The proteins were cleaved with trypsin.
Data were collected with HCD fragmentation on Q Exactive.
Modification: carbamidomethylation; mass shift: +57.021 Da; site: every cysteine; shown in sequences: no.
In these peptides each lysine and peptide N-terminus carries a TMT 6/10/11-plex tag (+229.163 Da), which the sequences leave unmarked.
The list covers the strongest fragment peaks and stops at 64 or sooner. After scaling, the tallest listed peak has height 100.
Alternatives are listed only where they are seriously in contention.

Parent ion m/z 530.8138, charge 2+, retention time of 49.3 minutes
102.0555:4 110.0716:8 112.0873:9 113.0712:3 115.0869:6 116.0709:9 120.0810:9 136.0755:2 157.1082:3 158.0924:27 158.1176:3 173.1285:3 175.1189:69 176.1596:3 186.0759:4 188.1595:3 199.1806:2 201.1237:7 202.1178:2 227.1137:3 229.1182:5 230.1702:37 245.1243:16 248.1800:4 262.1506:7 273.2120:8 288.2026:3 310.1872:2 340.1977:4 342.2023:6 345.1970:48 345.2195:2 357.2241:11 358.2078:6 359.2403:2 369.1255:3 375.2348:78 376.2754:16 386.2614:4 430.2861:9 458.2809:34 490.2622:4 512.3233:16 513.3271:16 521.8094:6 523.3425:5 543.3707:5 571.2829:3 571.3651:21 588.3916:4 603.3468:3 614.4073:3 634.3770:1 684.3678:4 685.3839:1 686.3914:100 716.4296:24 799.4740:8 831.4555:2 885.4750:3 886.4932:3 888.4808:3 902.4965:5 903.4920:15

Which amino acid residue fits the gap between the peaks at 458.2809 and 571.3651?
The two peaks differ by 113.0842; this matches leucine or isoleucine (L/I), residue mass 113.0841.

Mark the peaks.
{"y1 +R": 175.12, "y2 +S": 262.15, "y3 +L": 375.23, "y4 +D": 490.26, "y5 +L": 603.35, "y6 +L": 716.43, "b1 +D": 345.20, "b2 +L": 458.28, "b3 +L": 571.37, "b4 +D": 686.39, "b5 +L": 799.47, "y1-H2O": 157.11, "y1-NH3": 158.09, "y2-NH3": 245.12, "y3-H2O": 357.22, "y3-NH3": 358.21, "a2": 430.29, "a3": 543.37, "precursor-H2O^2": 521.81, "internal LS-CO": 173.13, "internal LS": 201.12, "internal LD": 229.12, "internal LLD": 342.20, "immonium R-NH3": 112.09, "cleaved tag": 230.17}

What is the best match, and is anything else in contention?
DLLDLSR (99%)

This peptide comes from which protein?
Histone-lysine N-methyltransferase 2D (Kmt2d, Q6PDK2), residues 1736 to 1742.

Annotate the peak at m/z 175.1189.
m/z 175.1189 = y1; the last residue (R), charge 1+.

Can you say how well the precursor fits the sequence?
The calculated value is m/z 530.8136, and the resulting error is +0.3 ppm.

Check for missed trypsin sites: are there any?
There are none.